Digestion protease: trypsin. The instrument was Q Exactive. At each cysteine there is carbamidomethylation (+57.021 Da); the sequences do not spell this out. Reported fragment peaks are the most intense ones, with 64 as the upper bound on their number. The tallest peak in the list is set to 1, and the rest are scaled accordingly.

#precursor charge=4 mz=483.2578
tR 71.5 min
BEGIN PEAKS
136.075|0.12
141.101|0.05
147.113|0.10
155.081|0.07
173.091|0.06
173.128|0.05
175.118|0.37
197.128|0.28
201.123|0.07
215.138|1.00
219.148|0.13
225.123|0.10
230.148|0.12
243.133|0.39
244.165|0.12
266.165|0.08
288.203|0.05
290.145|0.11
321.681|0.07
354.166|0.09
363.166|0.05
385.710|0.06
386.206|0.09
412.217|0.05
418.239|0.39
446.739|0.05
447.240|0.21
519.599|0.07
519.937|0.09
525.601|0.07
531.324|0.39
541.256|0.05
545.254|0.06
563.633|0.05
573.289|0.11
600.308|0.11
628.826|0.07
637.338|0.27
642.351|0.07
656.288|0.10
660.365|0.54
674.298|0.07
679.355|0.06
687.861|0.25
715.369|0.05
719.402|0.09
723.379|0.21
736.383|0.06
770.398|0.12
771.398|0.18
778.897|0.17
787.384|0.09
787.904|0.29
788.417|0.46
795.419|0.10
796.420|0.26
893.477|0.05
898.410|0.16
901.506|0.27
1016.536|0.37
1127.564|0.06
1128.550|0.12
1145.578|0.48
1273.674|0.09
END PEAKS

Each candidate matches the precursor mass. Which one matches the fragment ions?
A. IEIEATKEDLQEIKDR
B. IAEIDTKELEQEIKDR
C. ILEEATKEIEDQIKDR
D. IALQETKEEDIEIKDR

A. A count of matched b and y ions gives 18 for A, 7 for B, 14 for C and 6 for D.

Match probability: 0.99
Interpreted peaks: 175.12 = y1, 290.15 = y2, 418.24 = y3, 531.32 = y4, 266.17 = y4++, 660.37 = y5, 788.42 = y6, 901.51 = y7, 1016.54 = y8, 1145.58 = y9, 573.29 = y9++, 1273.67 = y10, 637.34 = y10++, 687.86 = y11++, 723.38 = y12++, 787.90 = y13++, 525.60 = y13+++, 243.13 = b2, 642.35 = y5-H2O, 321.68 = y5-H2O++, 771.40 = y6-NH3, 385.71 = y6-H2O++, 386.21 = y6-NH3++, 1127.56 = y9-H2O, 1128.55 = y9-NH3, 628.83 = y10-NH3++, 679.36 = y11-NH3++, 778.90 = y13-H2O++, 225.12 = b2-H2O, 215.14 = a2, 155.08 = internal AT-H2O, 173.09 = internal AT, 230.15 = internal TK